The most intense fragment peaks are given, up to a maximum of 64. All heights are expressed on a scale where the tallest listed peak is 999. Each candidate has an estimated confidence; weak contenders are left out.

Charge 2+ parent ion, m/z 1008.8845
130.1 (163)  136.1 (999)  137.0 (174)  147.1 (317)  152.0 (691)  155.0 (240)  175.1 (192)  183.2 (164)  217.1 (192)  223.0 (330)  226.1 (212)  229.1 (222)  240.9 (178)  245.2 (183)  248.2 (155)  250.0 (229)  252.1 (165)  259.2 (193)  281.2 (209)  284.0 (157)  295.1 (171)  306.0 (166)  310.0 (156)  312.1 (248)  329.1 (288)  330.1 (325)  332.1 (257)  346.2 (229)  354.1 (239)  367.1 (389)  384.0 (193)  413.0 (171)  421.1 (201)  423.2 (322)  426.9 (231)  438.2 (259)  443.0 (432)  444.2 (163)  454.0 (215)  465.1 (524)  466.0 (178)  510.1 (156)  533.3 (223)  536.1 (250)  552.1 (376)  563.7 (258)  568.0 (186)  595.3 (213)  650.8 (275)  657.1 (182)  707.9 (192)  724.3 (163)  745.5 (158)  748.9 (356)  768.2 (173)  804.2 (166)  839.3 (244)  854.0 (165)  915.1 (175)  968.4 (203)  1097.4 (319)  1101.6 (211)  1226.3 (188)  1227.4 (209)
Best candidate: S(+79.97)LS(+79.97)DVEEEEASEELYK
Match confidence: near certain, 99%
Also possible: nothing close
Modified residues: phosphorylation on S1 and phosphorylation on S3
Elemental formula: C78H123N17O41P2
Calculated mass: 2015.7538 Da
Mass error: +0.3 ppm
Bonds covered: 8 of 15
Protein match: Vascular endothelial growth factor receptor 2 (Kdr, P35918)
Taxon: Mus musculus
Observed mass: 2015.754 Da
Interpreted peaks: y1 (147.1); y2 (310.0); y3 (423.2); y4 (552.1); y6 (768.2); y7 (839.3); y8 (968.4); y9 (1097.4); y1-17 (130.1); b2-98 (183.2); b4-98 (465.1); Y immonium (136.1); b4-98+i (466.0)

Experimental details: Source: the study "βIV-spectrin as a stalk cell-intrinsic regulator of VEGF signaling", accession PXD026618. Sample origin: Mus musculus. Sample details: material: endothelial cells; extract: phosphopeptide enrichment, TiO2. Spectra were acquired on Orbitrap Fusion Lumos. Low-resolution MS/MS; allow 0.5 m/z on fragment masses.